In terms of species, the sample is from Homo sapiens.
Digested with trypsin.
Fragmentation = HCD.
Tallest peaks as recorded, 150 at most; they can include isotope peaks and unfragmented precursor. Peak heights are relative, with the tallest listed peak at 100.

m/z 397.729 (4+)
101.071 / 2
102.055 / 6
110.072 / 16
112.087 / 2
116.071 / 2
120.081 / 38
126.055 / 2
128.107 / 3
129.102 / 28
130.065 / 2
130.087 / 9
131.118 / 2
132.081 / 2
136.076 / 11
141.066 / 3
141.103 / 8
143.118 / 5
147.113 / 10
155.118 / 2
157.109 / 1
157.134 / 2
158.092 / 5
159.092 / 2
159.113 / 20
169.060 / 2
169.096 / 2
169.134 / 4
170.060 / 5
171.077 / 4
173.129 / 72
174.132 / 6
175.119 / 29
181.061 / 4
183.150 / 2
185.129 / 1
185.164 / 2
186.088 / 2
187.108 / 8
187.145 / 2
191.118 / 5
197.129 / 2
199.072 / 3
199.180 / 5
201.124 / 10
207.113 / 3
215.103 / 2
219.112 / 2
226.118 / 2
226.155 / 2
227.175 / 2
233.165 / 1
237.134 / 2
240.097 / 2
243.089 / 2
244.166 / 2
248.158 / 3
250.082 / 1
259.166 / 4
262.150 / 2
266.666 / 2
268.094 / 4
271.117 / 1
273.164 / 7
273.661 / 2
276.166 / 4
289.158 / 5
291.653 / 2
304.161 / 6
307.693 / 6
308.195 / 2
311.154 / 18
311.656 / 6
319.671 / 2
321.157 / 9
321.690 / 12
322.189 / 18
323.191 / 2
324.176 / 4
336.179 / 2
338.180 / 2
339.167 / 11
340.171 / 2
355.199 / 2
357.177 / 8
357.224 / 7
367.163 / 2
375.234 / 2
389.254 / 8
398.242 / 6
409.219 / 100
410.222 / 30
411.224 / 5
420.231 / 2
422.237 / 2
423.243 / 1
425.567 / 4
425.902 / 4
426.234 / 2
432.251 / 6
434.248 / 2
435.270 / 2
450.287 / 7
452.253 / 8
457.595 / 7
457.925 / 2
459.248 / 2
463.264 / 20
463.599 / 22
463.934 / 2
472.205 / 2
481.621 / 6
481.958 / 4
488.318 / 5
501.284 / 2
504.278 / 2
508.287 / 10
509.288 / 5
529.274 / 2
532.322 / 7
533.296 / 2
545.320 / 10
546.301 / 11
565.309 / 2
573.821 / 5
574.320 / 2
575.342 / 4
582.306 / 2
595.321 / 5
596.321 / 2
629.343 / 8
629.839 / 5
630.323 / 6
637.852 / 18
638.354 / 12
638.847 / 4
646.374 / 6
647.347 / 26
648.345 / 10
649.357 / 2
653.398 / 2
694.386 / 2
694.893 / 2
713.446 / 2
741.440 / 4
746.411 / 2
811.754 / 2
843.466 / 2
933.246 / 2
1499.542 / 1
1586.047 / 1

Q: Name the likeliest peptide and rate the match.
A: SLIQRFPVTNKER, 99%

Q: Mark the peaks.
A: 101.071 immonium Q, 102.055 immonium E, 112.087 immonium R-NH3, 120.081 immonium F, 157.109 y1-H2O, 158.092 y1-NH3, 173.129 a2, 174.132 a2 13C, 175.119 y1, 201.124 b2, 304.161 y2, 324.176 y5(2+), 422.237 y7(2+), 425.567 y10(3+), 425.902 y10(3+) 13C, 426.234 y10(3+) 13C2, 432.251 y3, 463.264 y11(3+), 463.599 y11(3+) 13C, 463.934 y11(3+) 13C2, 529.274 y4-NH3, 545.320 int. IQRF, 546.301 y4, 565.309 y9-NH3(2+), 573.821 y9(2+), 574.320 y9(2+) 13C, 629.343 y5-H2O, 630.323 y5-NH3, 637.852 y10(2+), 638.354 y10(2+) 13C, 647.347 y5, 648.345 y5 13C, 694.386 y11(2+), 694.893 y11(2+) 13C, 746.411 y6, 843.466 y7

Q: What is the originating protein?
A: 3'-5' RNA helicase YTHDC2 (YTHDC2, Q9H6S0), residues 129 to 141.

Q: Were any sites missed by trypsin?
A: The peptide has 2, after R5 and K11.